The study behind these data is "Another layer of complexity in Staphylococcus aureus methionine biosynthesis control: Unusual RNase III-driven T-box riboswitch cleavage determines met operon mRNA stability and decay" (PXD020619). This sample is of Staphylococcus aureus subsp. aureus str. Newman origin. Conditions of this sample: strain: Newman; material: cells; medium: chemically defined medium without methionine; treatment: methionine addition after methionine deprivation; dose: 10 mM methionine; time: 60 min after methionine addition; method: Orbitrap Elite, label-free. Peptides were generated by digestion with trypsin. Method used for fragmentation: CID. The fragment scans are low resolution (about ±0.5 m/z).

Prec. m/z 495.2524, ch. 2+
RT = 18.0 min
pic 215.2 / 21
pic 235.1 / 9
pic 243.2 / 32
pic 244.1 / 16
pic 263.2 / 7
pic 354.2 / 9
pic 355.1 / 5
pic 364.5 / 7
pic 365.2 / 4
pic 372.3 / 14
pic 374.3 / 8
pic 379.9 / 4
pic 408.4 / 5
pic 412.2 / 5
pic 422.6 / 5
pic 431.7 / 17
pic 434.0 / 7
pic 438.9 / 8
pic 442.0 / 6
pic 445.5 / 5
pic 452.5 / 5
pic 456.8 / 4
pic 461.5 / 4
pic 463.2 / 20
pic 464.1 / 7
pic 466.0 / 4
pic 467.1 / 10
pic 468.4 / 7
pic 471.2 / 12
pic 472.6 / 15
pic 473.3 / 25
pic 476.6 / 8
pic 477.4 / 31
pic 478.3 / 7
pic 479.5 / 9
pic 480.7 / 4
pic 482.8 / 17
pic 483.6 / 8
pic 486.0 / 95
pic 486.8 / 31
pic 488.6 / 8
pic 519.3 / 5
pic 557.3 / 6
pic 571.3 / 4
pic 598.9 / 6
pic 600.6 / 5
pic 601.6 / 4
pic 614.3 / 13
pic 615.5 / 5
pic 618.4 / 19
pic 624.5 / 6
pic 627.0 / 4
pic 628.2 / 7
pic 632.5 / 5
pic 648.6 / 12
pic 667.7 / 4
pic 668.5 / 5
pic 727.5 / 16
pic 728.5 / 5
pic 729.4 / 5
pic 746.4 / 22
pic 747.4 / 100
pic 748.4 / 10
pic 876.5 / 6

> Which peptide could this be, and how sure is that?
1) LEEM(+15.99)VQPK, probability 0.99

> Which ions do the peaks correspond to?
215.2 (a2), 243.2 (b2), 354.2 (b3-H2O or y3-H2O), 372.3 (b3 or y3), 374.3 (y6++), 471.2 (y4), 486.0 (prec-H2O++), 519.3 (b4), 618.4 (y5), 746.4 (b6), 747.4 (y6), 748.4 (y6 isotope), 876.5 (y7)

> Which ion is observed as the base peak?
What appears at m/z 747.4 is y6, namely the last 6 residues (EMVQPK), charge 1+.

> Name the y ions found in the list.
y4, y5, y6 and y7.

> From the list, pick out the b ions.
b2, b4 and b6.

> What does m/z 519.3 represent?
m/z 519.3 is b4: the first 4 residues (LEEM), charge 1+.